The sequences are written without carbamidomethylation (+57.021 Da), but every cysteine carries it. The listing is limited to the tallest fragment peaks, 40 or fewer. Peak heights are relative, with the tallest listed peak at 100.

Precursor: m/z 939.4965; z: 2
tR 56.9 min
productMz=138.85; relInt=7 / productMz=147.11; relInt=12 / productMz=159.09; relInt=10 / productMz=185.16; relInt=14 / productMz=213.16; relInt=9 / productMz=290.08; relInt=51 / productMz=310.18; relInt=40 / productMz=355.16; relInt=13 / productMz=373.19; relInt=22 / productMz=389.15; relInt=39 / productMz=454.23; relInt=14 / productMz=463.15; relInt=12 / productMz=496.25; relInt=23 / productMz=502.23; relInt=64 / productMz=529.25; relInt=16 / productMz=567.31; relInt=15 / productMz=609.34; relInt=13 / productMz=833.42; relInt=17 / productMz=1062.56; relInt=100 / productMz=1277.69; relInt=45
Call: LVCEVSKPGAEVIWYK
Confidence: firm
Other possibilities: none
PTMs: only the fixed ones
Formula: C87H136N20O24S
Intensity explained: 93%
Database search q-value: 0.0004
Source protein: Titin (Ttn, A2ASS6)
Residues: 14271-14286
Species: Mus musculus
Precursor neutral mass: 1876.978 Da
Explained peaks: {"147.11": "y1+ +K", "310.18": "y2+ +Y", "496.25": "y3+ +W", "609.34": "y4+ +I", "1062.56": "y9+", "1277.69": "y11+ +SK", "833.42": "y14++ +CEV", "213.16": "b2+ +LV", "373.19": "b3+ +C", "502.23": "b4+ +E", "185.16": "a2+", "290.08": "internal-CE", "355.16": "internal-PGAE", "389.15": "internal-VCE", "454.23": "internal-PGAEV", "567.31": "internal-PGAEVI", "159.09": "Imm-W"}

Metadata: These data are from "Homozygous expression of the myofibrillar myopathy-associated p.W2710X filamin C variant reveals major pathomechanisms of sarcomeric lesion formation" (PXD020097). Species of origin: Mus musculus. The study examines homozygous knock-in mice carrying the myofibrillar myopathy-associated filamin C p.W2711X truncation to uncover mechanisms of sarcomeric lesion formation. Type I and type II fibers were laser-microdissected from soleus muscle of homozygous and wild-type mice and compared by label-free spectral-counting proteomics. Experimental condition: material: soleus muscle fiber sarcoplasm, laser-microdissected; extract: tryptic digest. The peptides result from digestion with trypsin. For these measurements the instrument was Q Exactive.